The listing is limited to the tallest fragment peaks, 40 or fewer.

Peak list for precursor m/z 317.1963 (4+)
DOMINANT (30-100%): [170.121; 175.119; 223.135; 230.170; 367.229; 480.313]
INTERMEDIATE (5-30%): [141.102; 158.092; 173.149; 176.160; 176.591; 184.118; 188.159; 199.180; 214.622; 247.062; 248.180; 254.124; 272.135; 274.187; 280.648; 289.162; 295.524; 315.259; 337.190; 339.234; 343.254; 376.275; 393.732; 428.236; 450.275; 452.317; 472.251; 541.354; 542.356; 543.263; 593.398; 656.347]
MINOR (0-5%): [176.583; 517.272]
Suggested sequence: (tmt)-HLIIDNRR (99%)
Molecular formula: C52[13C]4H97N18[15N]O14; Share of listed intensity explained: 67%; Cleavages seen: 6 of 7; Cleavage: one end was not made by the enzyme; Residues whose order the peaks leave open: N6-R7
Fragment assignments: [(158.092, "y1-17"), (175.119, "y1"), (184.118, "b1^2"), (214.622, "y3-17^2"), (223.135, "y3^2"), (230.170, "whole tag"), (272.135, "y4-17^2"), (280.648, "y4^2"), (337.190, "y5^2"), (339.234, "a1"), (367.229, "b1"), (393.732, "y6^2"), (428.236, "y3-17"), (450.275, "y7^2"), (452.317, "a2"), (480.313, "b2"), (543.263, "y4-17"), (593.398, "b3"), (656.347, "y5-17")]

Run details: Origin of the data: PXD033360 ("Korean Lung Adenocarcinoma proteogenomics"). Source species: Homo sapiens. Experimental condition: material: lung tissue; clinical group: never-smoker lung adenocarcinoma without EGFR or ALK alteration; extract: tryptic peptides, high-pH reversed-phase fraction, global proteome; fraction: 7. Digested with trypsin. MS2 spectra: HCD, acquired on Q Exactive.